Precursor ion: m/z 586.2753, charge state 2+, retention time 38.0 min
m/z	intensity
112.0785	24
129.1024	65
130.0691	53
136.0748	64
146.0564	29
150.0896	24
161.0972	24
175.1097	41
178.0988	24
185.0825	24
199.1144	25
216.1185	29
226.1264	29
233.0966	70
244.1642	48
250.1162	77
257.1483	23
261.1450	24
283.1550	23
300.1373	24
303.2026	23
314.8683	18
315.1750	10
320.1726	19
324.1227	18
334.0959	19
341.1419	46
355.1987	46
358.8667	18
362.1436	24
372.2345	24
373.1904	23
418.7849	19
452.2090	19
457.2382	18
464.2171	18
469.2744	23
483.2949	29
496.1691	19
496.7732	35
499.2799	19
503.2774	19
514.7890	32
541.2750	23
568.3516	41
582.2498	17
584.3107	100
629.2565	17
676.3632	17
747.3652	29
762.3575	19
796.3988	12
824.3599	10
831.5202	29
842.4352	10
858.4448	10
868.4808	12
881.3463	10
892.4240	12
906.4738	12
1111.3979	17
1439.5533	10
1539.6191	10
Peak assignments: 244.1642: y2 +PK, 584.3107: y5 +PDQ, 747.3652: y6 +Y, 129.1024: y1-H2O, 355.1987: y3-NH3, 250.1162: a2, 136.0748: Y immonium
Peptide call: NYFYPDQPK - 0.90
Modifications: none | Chemical formula: C56H74N12O16 | Calculated monoisotopic mass: 1170.5346 Da | Error: +1.3 ppm | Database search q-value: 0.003 | Protein match: Aspartyl/glutamyl-tRNA(Asn/Gln) amidotransferase subunit B (gatB, Q8NR05) | Residues: 87-95 | Organism: Corynebacterium glutamicum

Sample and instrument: Species: Corynebacterium glutamicum ATCC 13032. Cells disrupted by bead beating; soluble proteins digested in solution with trypsin; ultrafiltered through a 10 kDa filter; nanoLC-MS/MS shotgun (DDA) and SWATH-MS on a TripleTOF 6600. Recorded for this sample: strain: ATCC 13032; genotype: wild type; material: cells; medium: glucose minimal medium; time: late exponential phase; treatment: regular iron; dose: 36 µM iron. Proteins were subjected to digestion with trypsin. MS used: TripleTOF 6600.